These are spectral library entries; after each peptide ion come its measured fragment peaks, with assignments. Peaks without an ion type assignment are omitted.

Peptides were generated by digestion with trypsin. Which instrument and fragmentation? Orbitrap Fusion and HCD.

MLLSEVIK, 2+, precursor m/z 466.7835
[129.10] 10 (y1-H2O); [130.09] 7 (y1-NH3); [147.11] 10 (y1); [173.13] 4 (int LS-CO); [183.11] 4 (int LS-H2O); [199.18] 5 (int LL-CO); [201.13] 6 (int LS); [217.09] 7 (int SE);
[217.14] 100 (a2); [227.18] 3 (int LL); [245.13] 21 (b2); [260.20] 18 (y2); [312.16] 9 (int LSE-H2O); [316.15] 13 (int SEV); [330.17] 10 (int LSE); [359.27] 6 (y3);
[429.24] 22 (int LSEV); [443.26] 4 (int LLSE); [488.32] 4 (y4); [575.35] 24 (y5); [688.43] 59 (y6); [801.52] 24 (y7)
Probability correct: 0.99

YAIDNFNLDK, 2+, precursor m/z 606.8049
[120.08] 44 (Imm-F); [129.10] 29 (y1-H2O); [130.09] 13 (y1-NH3); [136.08] 100 (Imm-Y); [147.11] 29 (y1); [207.11] 59 (a2); [235.11] 35 (b2); [244.13] 7 (y2-H2O);
[489.27] 12 (y4); [750.39] 25 (y6); [865.41] 38 (y7); [978.50] 40 (y8); [1049.54] 16 (y9); [1050.55] 16 (y9 M+1)
Probability correct: 0.99

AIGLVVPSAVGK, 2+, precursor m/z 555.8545
[129.10] 5 (y1-H2O); [130.09] 3 (y1-NH3); [147.11] 6 (y1); [157.14] 96 (a2); [185.13] 37 (b2); [204.14] 9 (y2); [238.12] 4 (int PSA-H2O); [242.15] 57 (b3);
[256.13] 7 (int PSA); [258.15] 5 (int SAV); [270.18] 22 (int GLV); [279.67] 3 (y6(2+)); [284.20] 3 (int IGL); [303.21] 8 (y3); [327.24] 23 (a4); [355.20] 12 (int VPSA);
[355.24] 12 (b4); [369.25] 4 (int GLVV); [374.24] 4 (y4); [383.27] 2 (int IGLV); [409.29] 3 (int LVVP); [412.22] 3 (int PSAVG); [426.31] 4 (a5); [454.31] 6 (b5);
[461.28] 3 (y5); [540.32] 4 (y6-H2O); [546.85] 2 (precursor-H2O(2+)); [558.33] 100 (y6); [657.40] 53 (y7); [756.47] 53 (y8); [869.56] 6 (y9); [926.58] 58 (y10)
Probability correct: 0.99

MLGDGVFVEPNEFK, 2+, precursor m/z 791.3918
[120.08] 20 (Imm-F); [129.10] 19 (y1-H2O); [130.09] 11 (y1-NH3); [147.11] 11 (y1); [217.14] 93 (a2); [230.08] 6 (int GDG); [245.13] 33 (b2); [286.14] 8 (int LGD);
[294.18] 10 (y2); [329.15] 9 (int GDGV); [341.15] 27 (int EPN); [405.22] 6 (y3-H2O); [417.18] 7 (b4); [474.21] 6 (b5); [488.22] 7 (int PNEF); [545.28] 14 (a6);
[573.28] 8 (b6); [616.31] 6 (y5-H2O); [617.31] 7 (y5-NH3); [634.33] 100 (y5); [745.36] 20 (y6-H2O); [763.37] 29 (y6); [862.44] 34 (y7); [1009.51] 71 (y8);
[1108.59] 9 (y9); [1165.59] 27 (y10); [1280.63] 12 (y11); [1337.65] 38 (y12)
Probability correct: 0.99